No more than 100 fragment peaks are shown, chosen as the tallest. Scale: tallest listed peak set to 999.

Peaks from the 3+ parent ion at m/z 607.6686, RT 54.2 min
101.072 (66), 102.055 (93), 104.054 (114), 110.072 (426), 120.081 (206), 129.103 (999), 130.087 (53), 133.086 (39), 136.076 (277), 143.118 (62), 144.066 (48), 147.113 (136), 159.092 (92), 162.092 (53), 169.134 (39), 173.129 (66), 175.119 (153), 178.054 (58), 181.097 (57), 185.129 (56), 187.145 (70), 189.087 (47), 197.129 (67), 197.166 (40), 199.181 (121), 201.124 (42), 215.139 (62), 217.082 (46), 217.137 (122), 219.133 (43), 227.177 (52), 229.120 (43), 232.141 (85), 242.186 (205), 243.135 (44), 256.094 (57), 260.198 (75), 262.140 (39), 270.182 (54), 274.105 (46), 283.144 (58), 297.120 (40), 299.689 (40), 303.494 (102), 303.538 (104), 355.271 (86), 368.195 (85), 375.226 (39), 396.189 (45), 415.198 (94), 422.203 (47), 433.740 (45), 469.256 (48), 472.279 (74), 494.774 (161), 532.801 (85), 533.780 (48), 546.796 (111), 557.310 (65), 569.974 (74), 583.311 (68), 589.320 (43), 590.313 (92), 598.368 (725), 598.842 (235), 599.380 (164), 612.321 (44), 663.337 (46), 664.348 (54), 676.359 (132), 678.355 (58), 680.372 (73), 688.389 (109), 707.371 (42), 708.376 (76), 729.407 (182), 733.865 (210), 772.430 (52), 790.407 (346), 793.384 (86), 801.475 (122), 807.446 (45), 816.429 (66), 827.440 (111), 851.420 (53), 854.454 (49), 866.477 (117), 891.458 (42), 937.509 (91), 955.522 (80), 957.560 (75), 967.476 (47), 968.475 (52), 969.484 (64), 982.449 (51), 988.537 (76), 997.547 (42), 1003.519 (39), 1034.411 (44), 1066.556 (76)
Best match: LKIDWVQ(+0.98)AHMPVLNR (high, 99%)
Modifications: deamidation on Q7; Share of listed intensity explained: 37%; Cleavages seen: 11 of 14; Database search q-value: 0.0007; From protein: Adenosylhomocysteinase (ahcY, A0A3D9IR92); Residues: 20-34; Observed mass: 1819.984 Da; Order not shown by the fragments: P11-N14
Matched peaks:
ion	m/z
y1	175.119
y5	598.368
y5 2+	299.689
y6	729.407
y7	866.477
y7 2+	433.740
y8	937.509
y8 2+	469.256
y9	1066.556
y9 2+	533.780
y10 2+	583.311
y11 2+	676.359
y12 2+	733.865
y13 2+	790.407
y14 2+	854.454
y14 3+	569.974
b2	242.186
b3	355.271
b8	955.522
b9 2+	546.796
b10 2+	612.321
b3-H2O 2+	169.134
IDW internal	415.198
imm M	104.054
imm H	110.072
imm W	159.092

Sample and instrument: In terms of species, the sample is from Cohnella sp. Conditions of this sample: strain: 56 VKM B-36720; genome: JAZDQE000000000; material: culture supernatant (secretome); extract: in-gel tryptic digest. Enzyme: trypsin. Fragmentation was carried out by HCD, with Q Exactive HF as the instrument.